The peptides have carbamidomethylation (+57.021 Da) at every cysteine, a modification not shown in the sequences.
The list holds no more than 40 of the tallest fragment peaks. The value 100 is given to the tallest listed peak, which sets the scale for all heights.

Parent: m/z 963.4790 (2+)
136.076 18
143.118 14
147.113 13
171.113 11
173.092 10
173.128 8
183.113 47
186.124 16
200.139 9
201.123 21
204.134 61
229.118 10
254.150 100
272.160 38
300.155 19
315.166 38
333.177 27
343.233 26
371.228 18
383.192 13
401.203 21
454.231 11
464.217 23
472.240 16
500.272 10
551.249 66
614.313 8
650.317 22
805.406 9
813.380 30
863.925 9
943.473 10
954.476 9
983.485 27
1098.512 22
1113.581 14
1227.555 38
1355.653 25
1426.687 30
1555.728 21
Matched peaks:
* 147.113 = y(1)
* 204.134 = y(2)
* 333.177 = y(3)
* 464.217 = y(4)
* 551.249 = y(5)
* 650.317 = y(6)
* 813.380 = y(7)
* 983.485 = y(9)
* 1098.512 = y(10)
* 1227.555 = y(11)
* 1355.653 = y(12)
* 1426.687 = y(13)
* 1555.728 = y(14)
* 201.123 = b(2)
* 272.160 = b(3)
* 371.228 = b(4)
* 500.272 = b(5)
* 943.473 = b(9)
* 472.240 = b(9)(2+)
* 1113.581 = b(11)
* 186.124 = y(2)-H2O
* 315.166 = y(3)-H2O
* 183.113 = b(2)-H2O
* 254.150 = b(3)-H2O
* 173.128 = a(2)
* 343.233 = a(4)
* 954.476 = parent-H2O(2+)
* 143.118 = int(AV-CO)
* 171.113 = int(AV)
* 173.092 = int(TA)
* 200.139 = int(AK)
* 229.118 = int(VE)
* 300.155 = int(AVE)
* 401.203 = int(TAVE)
* 136.076 = imm. Y
Likeliest peptide: VTAVEAKEDGIYVSMEGK
Estimated confidence: 0.99
Modified residues: none; Formula: C83H136N20O30S; Precursor mass error: -0.9 ppm; Bond coverage: 15 of 17; Taxon: Aliivibrio salmonicida; Precursor neutral mass: 1924.943 Da

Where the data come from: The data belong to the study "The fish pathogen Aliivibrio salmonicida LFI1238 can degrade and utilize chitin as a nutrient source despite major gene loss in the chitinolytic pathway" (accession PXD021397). Derived from Aliivibrio salmonicida LFI1238. Proteolytic enzyme: trypsin. Peptides were fragmented with HCD and the spectra were recorded on Q Exactive.